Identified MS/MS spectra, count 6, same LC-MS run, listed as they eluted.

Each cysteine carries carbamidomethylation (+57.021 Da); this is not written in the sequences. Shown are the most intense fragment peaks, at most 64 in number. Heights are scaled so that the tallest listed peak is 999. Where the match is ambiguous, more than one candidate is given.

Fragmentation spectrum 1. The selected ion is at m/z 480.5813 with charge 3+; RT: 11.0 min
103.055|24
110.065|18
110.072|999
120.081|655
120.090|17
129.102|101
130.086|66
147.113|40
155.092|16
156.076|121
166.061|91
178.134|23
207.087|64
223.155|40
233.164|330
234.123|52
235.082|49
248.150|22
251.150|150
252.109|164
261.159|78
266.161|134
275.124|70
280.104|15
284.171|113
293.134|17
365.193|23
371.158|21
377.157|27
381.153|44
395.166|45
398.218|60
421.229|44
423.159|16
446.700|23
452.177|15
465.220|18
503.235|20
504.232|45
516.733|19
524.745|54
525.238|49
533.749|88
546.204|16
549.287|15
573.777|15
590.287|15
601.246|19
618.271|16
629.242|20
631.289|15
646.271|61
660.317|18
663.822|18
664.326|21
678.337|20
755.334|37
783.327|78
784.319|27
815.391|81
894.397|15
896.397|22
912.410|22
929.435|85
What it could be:
* LFIHNHEQHHK, probability 99%
Modified residues: none | Precursor mass error: +0.2 ppm | Cleavages seen: 10 of 10 | Taxon: Homo sapiens | Order taken from the database: none
Fragment assignments: 110.072 [Imm-H]; 120.081 [Imm-F]; 129.102 [y1-H2O]; 130.086 [y1-NH3]; 147.113 [y1]; 223.155 [internal IH-CO]; 233.164 [a2]; 251.150 [internal IH]; 252.109 [internal HN]; 261.159 [b2]; 266.161 [y2-H2O]; 275.124 [internal HH]; 284.171 [y2]; 365.193 [internal IHN]; 377.157 [internal HEQ-H2O]; 381.153 [internal NHE]; 395.166 [internal HEQ]; 398.218 [internal FIH]; 421.229 [y3]; 465.220 [y7++]; 524.745 [y8-H2O++]; 525.238 [y8-NH3++]; 533.749 [y8++]; 549.287 [y4]; 590.287 [y9++]; 660.317 [y5-H2O]; 663.822 [y10++]; 664.326 [y10++ isotope]; 678.337 [y5]; 815.391 [y6]; 912.410 [y7-NH3]; 929.435 [y7]

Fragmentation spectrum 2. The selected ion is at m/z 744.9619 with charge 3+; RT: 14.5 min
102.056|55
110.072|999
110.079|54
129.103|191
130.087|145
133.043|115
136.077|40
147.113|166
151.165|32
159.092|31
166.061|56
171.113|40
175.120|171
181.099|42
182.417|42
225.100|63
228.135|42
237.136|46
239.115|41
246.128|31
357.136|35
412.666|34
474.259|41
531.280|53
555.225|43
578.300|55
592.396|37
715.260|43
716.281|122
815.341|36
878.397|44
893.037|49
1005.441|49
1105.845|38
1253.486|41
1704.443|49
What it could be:
* HSCAVCHESCAGCWGPTEK, probability 90%
Modified residues: only the fixed ones | Precursor mass error: +1.5 ppm | Cleavages seen: 7 of 18 | Taxon: Homo sapiens | Order taken from the database: H1-S2, C3-V5, H7-C10, A11-W14, P16-E18
Fragment assignments: 102.056 [Imm-E]; 110.072 [Imm-H]; 129.103 [y1-H2O]; 130.087 [y1-NH3]; 133.043 [Imm-C(cam)]; 147.113 [y1]; 159.092 [Imm-W]; 171.113 [internal AV]; 225.100 [b2]; 357.136 [a3]; 474.259 [y4]; 531.280 [y5]; 555.225 [b5]; 715.260 [b6]; 1005.441 [y9]

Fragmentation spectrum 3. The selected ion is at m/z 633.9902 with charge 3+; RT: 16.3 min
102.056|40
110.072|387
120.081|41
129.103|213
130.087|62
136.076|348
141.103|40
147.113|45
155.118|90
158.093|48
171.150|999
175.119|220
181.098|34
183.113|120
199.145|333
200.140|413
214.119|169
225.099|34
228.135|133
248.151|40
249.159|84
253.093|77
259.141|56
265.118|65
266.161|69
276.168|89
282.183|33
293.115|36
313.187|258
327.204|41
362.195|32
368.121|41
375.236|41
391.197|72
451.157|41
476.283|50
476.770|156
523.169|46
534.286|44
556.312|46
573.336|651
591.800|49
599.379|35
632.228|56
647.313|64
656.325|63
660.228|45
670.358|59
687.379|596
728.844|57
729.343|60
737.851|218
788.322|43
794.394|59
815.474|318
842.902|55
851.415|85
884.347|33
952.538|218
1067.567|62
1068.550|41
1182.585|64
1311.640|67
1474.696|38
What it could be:
* VVNLYEDDHKNPTVTR, probability 99%
Modified residues: none | Precursor mass error: +0.1 ppm | Cleavages seen: 14 of 15 | Taxon: Homo sapiens | Order taken from the database: none
Fragment assignments: 102.056 [Imm-E]; 110.072 [Imm-H]; 136.076 [Imm-Y]; 158.093 [y1-NH3]; 171.150 [a2]; 175.119 [y1]; 199.145 [b2]; 200.140 [internal NL-CO]; 214.119 [internal VN]; 225.099 [internal DH-CO]; 228.135 [internal NL]; 253.093 [internal DH]; 259.141 [y2-NH3]; 265.118 [internal YE-CO]; 266.161 [internal HK]; 276.168 [y2]; 293.115 [internal YE]; 313.187 [b3]; 327.204 [internal VNL]; 368.121 [internal DDH]; 375.236 [y3]; 391.197 [internal NLY]; 476.283 [y4]; 476.770 [y8++]; 523.169 [internal YEDD]; 534.286 [y9++]; 556.312 [y5-NH3]; 573.336 [y5]; 591.800 [y10++]; 647.313 [y11-H2O++]; 656.325 [y11++]; 670.358 [y6-NH3]; 687.379 [y6]; 728.844 [y12-H2O++]; 729.343 [y12-NH3++]; 737.851 [y12++]; 794.394 [y13++]; 815.474 [y7]; 842.902 [y14-NH3++]; 851.415 [y14++]; 952.538 [y8]; 1067.567 [y9]; 1182.585 [y10]; 1311.640 [y11]; 1474.696 [y12]

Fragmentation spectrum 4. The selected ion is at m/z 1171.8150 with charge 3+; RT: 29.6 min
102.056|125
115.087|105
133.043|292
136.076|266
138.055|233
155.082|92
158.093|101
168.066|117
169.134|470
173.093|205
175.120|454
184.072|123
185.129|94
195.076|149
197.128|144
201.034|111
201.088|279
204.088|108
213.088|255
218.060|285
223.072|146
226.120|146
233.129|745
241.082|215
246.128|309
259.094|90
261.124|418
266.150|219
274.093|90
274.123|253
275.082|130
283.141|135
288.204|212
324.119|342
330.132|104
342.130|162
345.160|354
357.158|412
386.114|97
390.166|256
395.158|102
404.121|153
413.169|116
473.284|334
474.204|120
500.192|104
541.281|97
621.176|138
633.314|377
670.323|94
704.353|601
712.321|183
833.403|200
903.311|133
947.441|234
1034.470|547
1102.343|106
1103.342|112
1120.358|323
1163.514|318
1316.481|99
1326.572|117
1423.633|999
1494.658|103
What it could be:
* GCGEGCGPQGCPVCLAEETAPYESNEACGQLR, probability 99%
Modified residues: only the fixed ones | Precursor mass error: +2.1 ppm | Cleavages seen: 19 of 31 | Taxon: Homo sapiens | Order taken from the database: G1-C2, G5-C6, G7-Q9, G10-C11, P12-V13, C14-T19, G29-Q30
Fragment assignments: 102.056 [Imm-E]; 133.043 [Imm-C(cam)]; 136.076 [Imm-Y]; 155.082 [internal GP]; 158.093 [y1-NH3]; 169.134 [internal PV-CO]; 173.093 [internal TA]; 175.120 [y1]; 185.129 [internal LA]; 197.128 [internal PV]; 201.088 [internal AE]; 218.060 [b2]; 226.120 [internal PQ]; 233.129 [internal PY-CO]; 241.082 [internal EE-H2O]; 246.128 [internal CL-CO]; 259.094 [internal EE]; 261.124 [internal PY]; 274.123 [internal CL]; 275.082 [b3]; 283.141 [internal GPQ]; 288.204 [y2]; 330.132 [internal AEE]; 345.160 [internal CLA]; 357.158 [internal CPV]; 386.114 [b4-H2O]; 390.166 [internal PYE]; 404.121 [b4]; 473.284 [y4]; 474.204 [internal CLAE]; 541.281 [internal PVCLA]; 621.176 [b6]; 633.314 [y5]; 670.323 [internal PVCLAE]; 704.353 [y6]; 712.321 [y12++]; 833.403 [y7]; 903.311 [b9]; 947.441 [y8]; 1034.470 [y9]; 1102.343 [b11-H2O]; 1103.342 [b11-NH3]; 1120.358 [b11]; 1163.514 [y10]; 1316.481 [b13]; 1326.572 [y11]; 1423.633 [y12]; 1494.658 [y13]

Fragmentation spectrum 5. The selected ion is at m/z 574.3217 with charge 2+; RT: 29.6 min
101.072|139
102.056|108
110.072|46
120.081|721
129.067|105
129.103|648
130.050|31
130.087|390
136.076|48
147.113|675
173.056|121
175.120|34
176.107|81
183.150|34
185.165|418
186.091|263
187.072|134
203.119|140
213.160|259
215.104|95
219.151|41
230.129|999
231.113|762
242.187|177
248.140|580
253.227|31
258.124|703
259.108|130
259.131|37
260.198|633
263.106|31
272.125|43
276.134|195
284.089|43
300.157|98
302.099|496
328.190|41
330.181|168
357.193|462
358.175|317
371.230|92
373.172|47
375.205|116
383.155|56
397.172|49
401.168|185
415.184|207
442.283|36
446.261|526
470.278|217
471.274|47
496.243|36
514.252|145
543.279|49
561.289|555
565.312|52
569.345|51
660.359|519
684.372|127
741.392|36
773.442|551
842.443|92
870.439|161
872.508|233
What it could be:
* QFVLVDGELK, probability 99%
Modified residues: none | Precursor mass error: +0.3 ppm | Cleavages seen: 7 of 9 | Taxon: Homo sapiens | Order taken from the database: Q1-F2, G7-E8
Fragment assignments: 101.072 [a1]; 102.056 [Imm-E]; 120.081 [Imm-F]; 129.103 [y1-H2O]; 130.087 [y1-NH3]; 147.113 [y1]; 173.056 [internal DG]; 185.165 [internal VL-CO]; 187.072 [internal GE]; 213.160 [internal VL]; 215.104 [internal VD]; 242.187 [y2-H2O]; 248.140 [a2]; 258.124 [b2-H2O]; 259.108 [b2-NH3]; 260.198 [y2]; 272.125 [internal VDG]; 276.134 [b2]; 284.089 [internal DGE-H2O]; 300.157 [internal GEL]; 302.099 [internal DGE]; 328.190 [internal LVD]; 357.193 [b3-H2O]; 358.175 [b3-NH3]; 371.230 [y3-H2O]; 375.205 [b3]; 401.168 [internal VDGE]; 415.184 [internal DGEL]; 446.261 [y4]; 470.278 [b4-H2O]; 543.279 [y5-H2O]; 561.289 [y5]; 565.312 [prec-H2O++]; 569.345 [b5-H2O]; 660.359 [y6]; 684.372 [b6-H2O]; 741.392 [b7-H2O]; 773.442 [y7]; 870.439 [b8-H2O]; 872.508 [y8]

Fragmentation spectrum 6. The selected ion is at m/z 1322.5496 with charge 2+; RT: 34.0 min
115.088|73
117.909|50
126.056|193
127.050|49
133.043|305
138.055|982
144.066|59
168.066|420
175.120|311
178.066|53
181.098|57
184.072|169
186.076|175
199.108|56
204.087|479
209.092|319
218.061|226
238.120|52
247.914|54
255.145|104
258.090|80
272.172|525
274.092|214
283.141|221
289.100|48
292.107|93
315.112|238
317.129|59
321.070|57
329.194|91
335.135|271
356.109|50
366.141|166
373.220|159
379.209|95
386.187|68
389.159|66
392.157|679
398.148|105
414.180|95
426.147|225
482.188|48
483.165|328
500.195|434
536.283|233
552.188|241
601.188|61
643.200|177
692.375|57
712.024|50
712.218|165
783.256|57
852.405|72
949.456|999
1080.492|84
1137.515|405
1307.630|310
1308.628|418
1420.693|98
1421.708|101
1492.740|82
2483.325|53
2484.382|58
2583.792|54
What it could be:
* EPGCGCCATCALGLGMPCGVYTPR, probability 90%
Modified residues: only the fixed ones | Precursor mass error: +0.6 ppm | Cleavages seen: 11 of 23 | Taxon: Homo sapiens | Order taken from the database: E1-A11, G13-L14, G19-V20
Fragment assignments: 133.043 [Imm-C(cam)]; 175.120 [y1]; 199.108 [a2]; 209.092 [b2-H2O]; 255.145 [y2-NH3]; 272.172 [y2]; 315.112 [internal PGC]; 317.129 [internal CGV]; 373.220 [y3]; 414.180 [internal PCGV]; 426.147 [b4-H2O]; 483.165 [b5-H2O]; 536.283 [y4]; 643.200 [b6-H2O]; 692.375 [y6]; 852.405 [y7]; 949.456 [y8]; 1080.492 [y9]; 1137.515 [y10]; 1307.630 [y12]; 1308.628 [y12 isotope]; 1420.693 [y13]; 1421.708 [y13 isotope]

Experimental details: Material from Homo sapiens was analysed. enzyme=trypsin. Data were collected with HCD fragmentation on Q Exactive.